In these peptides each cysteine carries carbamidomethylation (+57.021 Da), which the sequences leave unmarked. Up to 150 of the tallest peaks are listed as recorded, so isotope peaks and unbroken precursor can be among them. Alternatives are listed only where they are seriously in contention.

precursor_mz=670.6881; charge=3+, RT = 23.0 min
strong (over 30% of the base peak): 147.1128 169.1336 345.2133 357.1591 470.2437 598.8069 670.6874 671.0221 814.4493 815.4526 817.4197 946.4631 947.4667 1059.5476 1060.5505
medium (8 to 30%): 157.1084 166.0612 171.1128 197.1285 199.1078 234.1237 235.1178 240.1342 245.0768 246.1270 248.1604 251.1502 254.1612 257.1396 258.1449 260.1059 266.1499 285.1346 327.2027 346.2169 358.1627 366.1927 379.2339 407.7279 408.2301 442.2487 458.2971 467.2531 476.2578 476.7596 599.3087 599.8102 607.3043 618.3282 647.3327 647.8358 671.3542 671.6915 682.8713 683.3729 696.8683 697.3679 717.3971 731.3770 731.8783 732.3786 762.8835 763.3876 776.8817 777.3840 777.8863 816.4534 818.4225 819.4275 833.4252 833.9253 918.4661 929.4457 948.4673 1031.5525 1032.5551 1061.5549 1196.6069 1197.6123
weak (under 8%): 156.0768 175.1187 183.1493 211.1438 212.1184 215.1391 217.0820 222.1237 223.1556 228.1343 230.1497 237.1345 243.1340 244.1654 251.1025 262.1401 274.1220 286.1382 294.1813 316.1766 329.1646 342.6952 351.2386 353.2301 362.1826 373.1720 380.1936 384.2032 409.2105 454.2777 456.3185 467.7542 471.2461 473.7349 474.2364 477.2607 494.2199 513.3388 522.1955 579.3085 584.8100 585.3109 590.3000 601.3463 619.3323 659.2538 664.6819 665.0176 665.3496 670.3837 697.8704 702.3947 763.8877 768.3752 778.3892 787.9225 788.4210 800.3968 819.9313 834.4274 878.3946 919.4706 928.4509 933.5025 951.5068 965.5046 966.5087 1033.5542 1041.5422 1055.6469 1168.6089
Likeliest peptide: RPVTFTDEIHPVCLPTK [99%]
Modified residues: only the fixed ones
Formula: C90H144N24O26S
Precursor error: +1.0 ppm
Matched intensity: 79%
Bond coverage: 15 of 16
Observed mass: 2009.042 Da
Stretches of unproven order: R1-P2
Peak annotations:
147.1128 → y(1) +K
248.1604 → y(2) +T
345.2133 → y(3) +P
458.2971 → y(4) +L
618.3282 → y(5) +C
717.3971 → y(6) +V
814.4493 → y(7) +P
407.7279 → y(7)(2+)
951.5068 → y(8) +H
476.2578 → y(8)(2+)
254.1612 → b(2) +RP
353.2301 → b(3) +V
454.2777 → b(4) +T
601.3463 → b(5) +F
702.3947 → b(6) +T
817.4197 → b(7) +D
409.2105 → b(7)(2+)
946.4631 → b(8) +E
473.7349 → b(8)(2+)
1059.5476 → b(9) +I
1196.6069 → b(10) +H
598.8069 → b(10)(2+)
647.3327 → b(11)(2+) +P
696.8683 → b(12)(2+) +V
776.8817 → b(13)(2+) +C
833.4252 → b(14)(2+) +L
230.1497 → y(2)-H2O
327.2027 → y(3)-H2O
933.5025 → y(8)-H2O
467.2531 → y(8)-H2O(2+)
918.4661 → y(16)-H2O(2+)
237.1345 → b(2)-NH3
342.6952 → b(6)-H2O(2+)
800.3968 → b(7)-NH3
928.4509 → b(8)-H2O
1041.5422 → b(9)-H2O
768.3752 → b(13)-NH3(2+)
1031.5525 → a(9)
1168.6089 → a(10)
664.6819 → p-H2O(3+)
670.6874 → p(3+)
169.1336 → int PV-CO
171.1128 → int PT-CO
183.1493 → int LP-CO
197.1285 → int PV
199.1078 → int PT
211.1438 → int LP
215.1391 → int EI-CO
217.0820 → int TD
223.1556 → int IH-CO
235.1178 → int HP
243.1340 → int EI
245.0768 → int DE
246.1270 → int CL-CO
251.1502 → int IH
260.1059 → int VC
274.1220 → int CL
357.1591 → int PVC
358.1627 → int DEI
362.1826 → int EIH-H2O
380.1936 → int EIH
470.2437 → int PVCL
494.2199 → int HPVC
346.2169 → y(3) 13C
408.2301 → y(7)(2+) 13C
467.7542 → y(8)-H2O(2+) 13C
471.2461 → int PVCL 13C
474.2364 → b(8)(2+) 13C
476.7596 → y(8)(2+) 13C
477.2607 → y(8)(2+) 13C2
599.3087 → b(10)(2+) 13C
599.8102 → b(10)(2+) 13C2
619.3323 → y(5) 13C
647.8358 → b(11)(2+) 13C
665.0176 → p-H2O(3+) 13C
665.3496 → p-H2O(3+) 13C2
671.0221 → p(3+) 13C
671.3542 → p(3+) 13C2
671.6915 → p(3+) 13C3
697.3679 → b(12)(2+) 13C
697.8704 → b(12)(2+) 13C2
777.3840 → b(13)(2+) 13C
777.8863 → b(13)(2+) 13C2
778.3892 → b(13)(2+) 13C3
815.4526 → y(7) 13C
816.4534 → y(7) 13C2
818.4225 → b(7) 13C
819.4275 → b(7) 13C2
833.9253 → b(14)(2+) 13C
834.4274 → b(14)(2+) 13C2
947.4667 → b(8) 13C
948.4673 → b(8) 13C2
1032.5551 → a(9) 13C
1033.5542 → a(9) 13C2
1060.5505 → b(9) 13C
1061.5549 → b(9) 13C2
1197.6123 → b(10) 13C

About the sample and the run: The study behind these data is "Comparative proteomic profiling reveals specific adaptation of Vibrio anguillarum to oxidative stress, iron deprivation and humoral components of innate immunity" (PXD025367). Conditions of this sample: organism: Vibrio anguillarum. Digested with trypsin. Fragmentation by HCD; spectra measured on Q Exactive.